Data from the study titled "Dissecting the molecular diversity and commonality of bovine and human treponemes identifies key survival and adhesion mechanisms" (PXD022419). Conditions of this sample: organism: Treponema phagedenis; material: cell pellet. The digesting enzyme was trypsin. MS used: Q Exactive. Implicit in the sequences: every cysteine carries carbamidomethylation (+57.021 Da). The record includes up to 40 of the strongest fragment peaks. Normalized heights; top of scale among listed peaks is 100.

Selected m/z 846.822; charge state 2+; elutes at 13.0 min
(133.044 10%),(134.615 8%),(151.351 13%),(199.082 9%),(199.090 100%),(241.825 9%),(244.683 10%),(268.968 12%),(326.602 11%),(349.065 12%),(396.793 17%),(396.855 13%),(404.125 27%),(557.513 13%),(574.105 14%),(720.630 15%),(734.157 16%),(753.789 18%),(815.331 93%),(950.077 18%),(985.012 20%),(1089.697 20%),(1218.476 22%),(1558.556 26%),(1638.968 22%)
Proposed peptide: DACGADCKPGCHCGK
Conf.: 0.90
Theoretical neutral mass: 1691.6273 Da
Share of listed intensity explained: 31%
Bond coverage: 4 of 14
Observed mass: 1691.629 Da
Matched peaks:
imm. C(cam) 133.044
b4+ 404.125
y13++ 753.789
y7+ 815.331
y10+ 1218.476